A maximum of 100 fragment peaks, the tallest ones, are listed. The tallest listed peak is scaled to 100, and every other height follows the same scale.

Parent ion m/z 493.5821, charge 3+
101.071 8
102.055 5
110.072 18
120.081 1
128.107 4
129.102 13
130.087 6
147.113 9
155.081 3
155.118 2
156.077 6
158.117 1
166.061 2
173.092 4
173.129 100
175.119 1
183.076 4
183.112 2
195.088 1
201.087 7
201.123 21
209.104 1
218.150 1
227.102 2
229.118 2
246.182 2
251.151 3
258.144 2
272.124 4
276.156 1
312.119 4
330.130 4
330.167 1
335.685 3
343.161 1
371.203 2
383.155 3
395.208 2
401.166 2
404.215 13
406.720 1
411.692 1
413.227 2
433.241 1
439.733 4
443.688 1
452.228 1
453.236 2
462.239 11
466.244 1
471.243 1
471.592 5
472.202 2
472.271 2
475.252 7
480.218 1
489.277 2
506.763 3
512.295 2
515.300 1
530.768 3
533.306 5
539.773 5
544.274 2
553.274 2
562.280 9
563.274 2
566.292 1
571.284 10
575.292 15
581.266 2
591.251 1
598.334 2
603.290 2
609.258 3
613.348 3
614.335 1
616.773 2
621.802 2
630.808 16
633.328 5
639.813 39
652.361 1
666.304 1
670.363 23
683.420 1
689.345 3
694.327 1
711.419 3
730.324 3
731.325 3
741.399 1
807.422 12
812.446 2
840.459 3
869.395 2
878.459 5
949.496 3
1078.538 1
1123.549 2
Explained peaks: 156.077 y1; 413.227 y3; 512.295 y4; 613.348 y5; 670.363 y6; 335.685 y6^2; 807.422 y7; 404.215 y7^2; 878.459 y8; 439.733 y8^2; 949.496 y9; 475.252 y9^2; 1078.538 y10; 539.773 y10^2; 575.292 y11^2; 639.813 y12^2; 689.345 y13^2; 201.123 b2; 330.167 b3; 466.244 y9-H2O^2; 530.768 y10-H2O^2; 566.292 y11-H2O^2; 630.808 y12-H2O^2; 183.112 b2-H2O; 173.129 a2; 173.092 int EA-CO; 183.076 int EA-H2O; 195.088 int HG; 201.087 int EA; 209.104 int AH; 229.118 int VE; 258.144 int GTV; 272.124 int AEA; 312.119 int EAE-H2O; 330.130 int EAE; 343.161 int AEAA; 401.166 int EAEA; 102.055 E immonium; 110.072 H immonium
Top candidate: TVEAEAAHGTVTRH
ID confidence: secure
Formula: C61H99N21O22; Backbone bonds with an ion: 12 of 13; From protein: Isocitrate dehydrogenase [NADP] cytoplasmic (IDH1, O75874); Location: 302-315; Protein's organism: Homo sapiens; Observed mass: 1477.724 Da

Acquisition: The sample was prepared from Homo sapiens. Sample conditions: method: Q Exactive, LC-MS/MS. These are HCD spectra.